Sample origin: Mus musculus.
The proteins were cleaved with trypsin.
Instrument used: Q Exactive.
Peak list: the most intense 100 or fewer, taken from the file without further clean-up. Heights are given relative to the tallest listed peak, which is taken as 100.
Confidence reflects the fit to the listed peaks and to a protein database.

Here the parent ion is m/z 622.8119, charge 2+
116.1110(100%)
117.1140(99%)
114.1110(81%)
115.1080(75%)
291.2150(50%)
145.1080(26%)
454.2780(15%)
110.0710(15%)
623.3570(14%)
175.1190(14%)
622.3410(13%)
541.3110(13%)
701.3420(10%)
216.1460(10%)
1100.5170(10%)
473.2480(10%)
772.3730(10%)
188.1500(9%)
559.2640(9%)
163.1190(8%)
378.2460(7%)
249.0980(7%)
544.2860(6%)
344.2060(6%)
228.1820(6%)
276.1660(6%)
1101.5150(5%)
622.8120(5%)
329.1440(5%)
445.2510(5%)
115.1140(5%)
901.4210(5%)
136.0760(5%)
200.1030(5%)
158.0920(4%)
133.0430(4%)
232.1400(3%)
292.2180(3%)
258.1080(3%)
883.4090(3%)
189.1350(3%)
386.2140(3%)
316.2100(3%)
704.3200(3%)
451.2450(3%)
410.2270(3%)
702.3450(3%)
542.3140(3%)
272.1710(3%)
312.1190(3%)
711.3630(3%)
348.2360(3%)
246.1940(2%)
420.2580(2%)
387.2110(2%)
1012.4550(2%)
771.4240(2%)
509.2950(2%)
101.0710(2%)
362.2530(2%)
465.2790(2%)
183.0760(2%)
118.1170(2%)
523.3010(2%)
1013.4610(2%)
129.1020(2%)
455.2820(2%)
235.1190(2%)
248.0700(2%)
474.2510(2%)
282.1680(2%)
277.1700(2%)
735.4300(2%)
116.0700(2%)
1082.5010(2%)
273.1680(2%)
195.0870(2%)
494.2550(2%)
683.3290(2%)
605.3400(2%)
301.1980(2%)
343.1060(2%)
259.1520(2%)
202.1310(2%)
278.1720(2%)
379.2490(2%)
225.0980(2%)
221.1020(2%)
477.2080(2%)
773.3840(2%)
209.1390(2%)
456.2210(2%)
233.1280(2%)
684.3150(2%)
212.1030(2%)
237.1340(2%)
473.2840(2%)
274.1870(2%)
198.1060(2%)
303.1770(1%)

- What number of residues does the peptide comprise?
  Peptide length = 8 residues.

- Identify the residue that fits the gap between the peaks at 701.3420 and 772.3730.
  The observed gap, 71.0310, agrees with the residue mass of alanine (A), 71.0371.

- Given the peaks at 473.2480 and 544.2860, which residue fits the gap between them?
  They sit 71.0380 apart, and that matches alanine (A) (residue mass 71.0371).

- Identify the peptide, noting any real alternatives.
  [iTRAQ4plex]-AQEAC[Carbamidomethyl]SYK[iTRAQ4plex] (confidence 99%)

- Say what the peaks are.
  101.0710 [Q immonium]; 114.1110 [reporter ion]; 115.1080 [reporter ion]; 115.1140 [reporter ion]; 116.1110 [reporter ion]; 117.1140 [reporter ion]; 118.1170 [reporter ion isotope]; 133.0430 [C(cam) immonium]; 136.0760 [Y immonium]; 145.1080 [tag ion]; 188.1500 [a(1)+]; 216.1460 [b(1)+]; 248.0700 [int C[Carbamidomethyl]S]; 258.1080 [int QE]; 274.1870 [y(1)-NH3+]; 291.2150 [y(1)+]; 292.2180 [y(1)+ isotope]; 316.2100 [a(2)+]; 329.1440 [int QEA]; 344.2060 [b(2)+]; 445.2510 [a(3)+]; 454.2780 [y(2)+]; 455.2820 [y(2)+ isotope]; 456.2210 [b(3)-NH3+]; 473.2480 [b(3)+]; 474.2510 [b(3)+ isotope]; 523.3010 [y(3)-H2O+]; 541.3110 [y(3)+]; 542.3140 [y(3)+ isotope]; 544.2860 [b(4)+]; 622.8120 [precursor++]; 683.3290 [y(4)-H2O+]; 684.3150 [y(4)-NH3+]; 701.3420 [y(4)+]; 702.3450 [y(4)+ isotope]; 704.3200 [b(5)+]; 772.3730 [y(5)+]; 883.4090 [y(6)-H2O+]; 901.4210 [y(6)+]; 1012.4550 [y(7)-NH3+]; 1013.4610 [y(7)-NH3+ isotope]